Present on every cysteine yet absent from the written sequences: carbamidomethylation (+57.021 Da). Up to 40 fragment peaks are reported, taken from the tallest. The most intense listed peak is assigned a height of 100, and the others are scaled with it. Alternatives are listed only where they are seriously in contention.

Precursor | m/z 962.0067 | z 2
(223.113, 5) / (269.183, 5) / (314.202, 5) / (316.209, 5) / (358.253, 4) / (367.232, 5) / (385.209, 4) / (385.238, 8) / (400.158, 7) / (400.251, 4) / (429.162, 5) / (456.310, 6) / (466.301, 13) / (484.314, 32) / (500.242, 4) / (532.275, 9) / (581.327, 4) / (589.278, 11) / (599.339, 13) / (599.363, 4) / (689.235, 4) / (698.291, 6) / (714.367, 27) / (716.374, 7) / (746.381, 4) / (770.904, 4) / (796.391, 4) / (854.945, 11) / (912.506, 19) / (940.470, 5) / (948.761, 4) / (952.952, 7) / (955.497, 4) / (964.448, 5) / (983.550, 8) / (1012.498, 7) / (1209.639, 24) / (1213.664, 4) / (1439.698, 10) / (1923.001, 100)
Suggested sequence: TLVAVDDPEAPVALDELR
Confidence: 0.99
Elemental formula: C84H139N21O30; Mass error: -0.4 ppm; Explained intensity: 72%; Backbone bonds with an ion: 9 of 17; Protein: RNA polymerase EcfG family sigma factor sigT (sigT, A0A0H3CDS0); Protein positions: 101-118; Protein's organism: Caulobacter vibrioides; Precursor neutral mass: 1921.999 Da
Peak identities:
314.202 → b(3)
367.232 → b(4)-H2O
385.209 → VAVD internal
385.238 → b(4)
466.301 → b(5)-H2O
484.314 → b(5)
532.275 → y(4)
581.327 → b(6)-H2O
599.339 → b(6)
714.367 → b(7)
796.391 → y(15)-H2O++
854.945 → y(16)++
912.506 → y(8)
940.470 → b(9)
983.550 → y(9)
1209.639 → y(11)
1439.698 → y(13)
1923.001 → p

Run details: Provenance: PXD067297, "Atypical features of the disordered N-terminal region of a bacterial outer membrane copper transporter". Material from Caulobacter vibrioides NA1000 was analysed. Sample conditions: strain: NA1000; medium: PYE. Proteins were cut into peptides with trypsin. Spectra were acquired on timsTOF Pro.